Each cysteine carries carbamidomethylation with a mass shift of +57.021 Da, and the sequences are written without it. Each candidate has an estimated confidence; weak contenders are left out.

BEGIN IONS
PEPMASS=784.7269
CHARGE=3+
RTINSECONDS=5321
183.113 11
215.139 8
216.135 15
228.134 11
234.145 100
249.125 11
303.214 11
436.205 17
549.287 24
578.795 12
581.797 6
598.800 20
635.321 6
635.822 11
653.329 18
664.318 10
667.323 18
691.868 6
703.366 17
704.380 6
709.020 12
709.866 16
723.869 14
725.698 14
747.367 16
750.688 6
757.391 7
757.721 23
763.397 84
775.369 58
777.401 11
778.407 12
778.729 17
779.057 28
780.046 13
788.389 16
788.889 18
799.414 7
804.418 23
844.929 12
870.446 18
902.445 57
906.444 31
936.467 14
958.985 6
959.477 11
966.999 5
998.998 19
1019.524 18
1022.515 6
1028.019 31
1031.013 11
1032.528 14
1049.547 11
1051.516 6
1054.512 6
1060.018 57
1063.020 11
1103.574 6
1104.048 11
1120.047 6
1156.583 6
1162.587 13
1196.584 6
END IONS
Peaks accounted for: 234.145 (y2) | 763.397 (precursor-CH4SO³⁺) | 902.445 (b15²⁺) | 1060.018 (b18²⁺) | 906.444 (y8) | 779.057 (precursor-NH3³⁺) | 549.287 (y5) | 598.800 (b10²⁺) | 998.998 (y17²⁺) | 667.323 (b11²⁺) | 1019.524 (y9) | 788.889 (b13²⁺ isotope) | 436.205 (y4) | 778.729 (precursor-H2O³⁺) | 788.389 (b13²⁺) | 216.135 (y2-H2O) | 1032.528 (b9-NH3) | 936.467 (b8) | 723.869 (b12²⁺) | 578.795 (y10²⁺) | 844.929 (b14²⁺) | 709.020 (y18³⁺) | 1049.547 (b9) | 1063.020 (y18²⁺) | 228.134 (b2) | 777.401 (y7) | 664.318 (y6) | 799.414 (b7) | 1054.512 (y18-NH3²⁺) | 1051.516 (b18-NH3²⁺) | 958.985 (b16²⁺) | 1156.583 (y10) | 1196.584 (b10) | 1120.047 (y19²⁺) | 966.999 (y17-CH4SO²⁺)
ID: LNQGTERHLM[+15.9949]HLELDISDSK [confident, 99%]
Bond coverage: 14 of 19 | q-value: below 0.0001 | Precursor neutral mass: 2351.159 Da

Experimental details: The sample originates from Mus musculus. Sample conditions: material: primary hepatocytes; genotype: liver-specific Cluh knockout. The sample was digested using trypsin. Tandem mass spectra were obtained on Q Exactive by means of HCD fragmentation.